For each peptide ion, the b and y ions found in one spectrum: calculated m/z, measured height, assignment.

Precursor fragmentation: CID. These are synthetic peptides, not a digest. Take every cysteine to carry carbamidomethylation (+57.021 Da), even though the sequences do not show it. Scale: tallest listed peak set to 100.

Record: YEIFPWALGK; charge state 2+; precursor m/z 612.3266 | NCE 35
204.134	3	y2
293.113	65	b2
317.218	2	y3
336.197	2	y6 2+
388.255	3	y4
406.197	25	b3
409.732	1	y7 2+
466.274	3	y8 2+
530.795	1	y9 2+
553.266	23	b4
574.335	2	y5
650.318	1	b5
671.388	60	y6
818.456	76	y7
836.398	2	b6
907.435	4	b7
931.540	100	y8
1020.519	7	b8
1060.583	3	y9
1077.540	1	b9

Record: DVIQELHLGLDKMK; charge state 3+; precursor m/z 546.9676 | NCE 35
215.103	6	b2
261.141	1	y4 2+
278.153	1	y2
317.683	1	y5 2+
328.187	2	b3
346.194	1	y6 2+
402.736	1	y7 2+
406.248	1	y3
418.219	1	b7 2+
456.245	2	b4
471.265	3	y8 2+
474.761	1	b8 2+
503.272	1	b9 2+
521.275	2	y4
527.807	4	y9 2+
559.814	1	b10 2+
585.288	1	b5
592.329	8	y10 2+
617.327	1	b11 2+
634.359	1	y5
656.358	28	y11 2+
681.375	1	b12 2+
691.381	1	y6
698.372	1	b6
712.900	100	y12 2+
746.895	2	b13 2+
762.434	1	y13 2+
804.465	1	y7
835.431	1	b7
941.524	1	y8
948.515	1	b8
1005.536	1	b9
1054.608	1	y9
1183.650	1	y10
1233.647	1	b11

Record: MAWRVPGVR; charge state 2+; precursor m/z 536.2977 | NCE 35
175.119	20	y1
203.085	3	b2
214.634	1	y4 2+
264.169	1	y5 2+
273.136	1	b4 2+
274.187	2	y2
322.671	1	b5 2+
331.209	2	y3
342.219	3	y6 2+
371.197	1	b6 2+
389.164	4	b3
399.708	3	b7 2+
428.262	53	y4
435.259	11	y7 2+
449.242	2	b8 2+
470.777	6	y8 2+
527.330	100	y5
545.265	20	b4
644.334	22	b5
683.431	1	y6
741.386	1	b6
798.408	8	b7
869.510	21	y7
897.476	45	b8
940.548	1	y8

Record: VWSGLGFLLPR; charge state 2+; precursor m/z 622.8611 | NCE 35
175.119	1	y1
272.172	58	y2
286.155	31	b2
323.208	1	y5 2+
373.187	7	b3
385.256	49	y3
408.261	1	y7 2+
430.208	3	b4
436.771	1	y8 2+
480.287	3	y9 2+
498.340	28	y4
543.293	33	b5
573.327	12	y10 2+
600.314	13	b6
645.408	22	y5
702.430	72	y6
747.382	11	b7
815.514	9	y7
860.466	32	b8
872.535	20	y8
959.567	100	y9
973.551	52	b9
1070.603	1	b10
1145.647	1	y10

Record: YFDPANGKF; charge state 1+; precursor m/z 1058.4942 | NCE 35
311.139	1	b2
351.203	1	y3
426.166	1	b3
465.246	5	y4
523.219	1	b4
536.283	1	y5
594.256	3	b5
633.336	100	y6
708.299	9	b6
748.362	12	y7
765.320	7	b7
893.415	13	b8